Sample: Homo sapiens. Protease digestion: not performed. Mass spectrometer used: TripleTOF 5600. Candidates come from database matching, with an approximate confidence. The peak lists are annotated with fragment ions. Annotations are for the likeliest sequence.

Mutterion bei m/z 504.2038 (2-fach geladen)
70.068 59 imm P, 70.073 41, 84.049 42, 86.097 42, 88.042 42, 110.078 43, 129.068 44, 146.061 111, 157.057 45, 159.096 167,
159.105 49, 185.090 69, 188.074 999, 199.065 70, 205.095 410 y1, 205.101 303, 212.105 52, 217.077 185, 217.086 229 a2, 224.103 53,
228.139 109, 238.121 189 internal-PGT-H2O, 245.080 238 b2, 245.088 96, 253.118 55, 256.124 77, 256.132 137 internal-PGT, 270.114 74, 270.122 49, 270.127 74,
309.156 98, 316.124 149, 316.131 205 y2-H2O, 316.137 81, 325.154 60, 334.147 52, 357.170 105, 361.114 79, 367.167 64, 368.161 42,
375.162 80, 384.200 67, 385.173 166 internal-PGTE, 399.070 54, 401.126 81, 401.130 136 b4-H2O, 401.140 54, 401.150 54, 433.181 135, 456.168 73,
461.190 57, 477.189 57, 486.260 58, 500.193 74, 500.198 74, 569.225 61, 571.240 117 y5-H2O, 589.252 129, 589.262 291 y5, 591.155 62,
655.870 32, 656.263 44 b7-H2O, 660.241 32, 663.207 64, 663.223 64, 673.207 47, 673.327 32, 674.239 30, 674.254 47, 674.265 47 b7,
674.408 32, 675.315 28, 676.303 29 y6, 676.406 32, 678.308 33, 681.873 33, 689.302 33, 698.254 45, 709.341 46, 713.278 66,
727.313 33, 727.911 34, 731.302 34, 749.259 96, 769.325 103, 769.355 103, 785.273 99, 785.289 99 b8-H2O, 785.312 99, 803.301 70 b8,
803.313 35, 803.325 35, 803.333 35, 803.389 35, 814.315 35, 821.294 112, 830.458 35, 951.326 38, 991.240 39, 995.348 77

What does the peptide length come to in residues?
A total of 9 residues.

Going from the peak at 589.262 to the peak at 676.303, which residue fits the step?
Measured gap 87.041 versus residue mass 87.032: a match to serine (S).

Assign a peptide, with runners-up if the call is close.
DESSPGTEW, 0.99